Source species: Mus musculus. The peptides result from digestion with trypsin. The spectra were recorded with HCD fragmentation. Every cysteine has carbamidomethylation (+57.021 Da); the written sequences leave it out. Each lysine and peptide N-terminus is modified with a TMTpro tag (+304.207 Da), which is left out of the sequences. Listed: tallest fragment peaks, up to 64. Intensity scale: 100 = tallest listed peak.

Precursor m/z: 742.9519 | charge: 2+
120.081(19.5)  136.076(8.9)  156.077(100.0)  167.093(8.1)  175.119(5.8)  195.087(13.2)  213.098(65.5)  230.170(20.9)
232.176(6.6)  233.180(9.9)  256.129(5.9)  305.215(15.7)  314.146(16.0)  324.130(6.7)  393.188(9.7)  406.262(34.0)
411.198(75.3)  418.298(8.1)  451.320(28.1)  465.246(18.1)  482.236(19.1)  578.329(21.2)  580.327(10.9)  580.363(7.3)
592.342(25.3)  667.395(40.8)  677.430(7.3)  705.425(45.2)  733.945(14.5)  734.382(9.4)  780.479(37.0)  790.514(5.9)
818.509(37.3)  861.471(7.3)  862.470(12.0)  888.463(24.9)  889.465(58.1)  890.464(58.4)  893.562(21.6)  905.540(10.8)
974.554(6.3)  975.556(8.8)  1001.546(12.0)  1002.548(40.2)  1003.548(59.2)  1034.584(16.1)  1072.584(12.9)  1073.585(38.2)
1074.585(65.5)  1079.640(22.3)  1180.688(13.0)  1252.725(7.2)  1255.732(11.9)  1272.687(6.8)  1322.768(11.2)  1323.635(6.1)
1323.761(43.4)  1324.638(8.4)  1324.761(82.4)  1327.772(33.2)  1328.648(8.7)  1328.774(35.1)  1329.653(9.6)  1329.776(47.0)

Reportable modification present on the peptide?
No, there is none to report.

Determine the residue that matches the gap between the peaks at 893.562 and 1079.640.
Taking the difference yields 186.078, in agreement with tryptophan (W), residue mass 186.079.

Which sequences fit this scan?
TWLLSEK (very strong)

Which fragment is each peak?
- b3, 705.425
- y3, 667.395
- b4, 818.509
- y4, 780.479
- b1, 406.262
- y1, 451.320
- b2, 592.342
- y6, 1079.640
- y5, 893.562
- b6, 1034.584
- tag ion, 305.215
- p-H2O++, 733.945
- b5, 905.540
- y2, 580.363
- a3, 677.430
- a4, 790.514

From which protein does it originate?
Protein kish-B (Tmem167b, Q80X45), residues 32 to 38.

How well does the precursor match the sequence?
By calculation the m/z is 742.9521, which means an error of -0.2 ppm.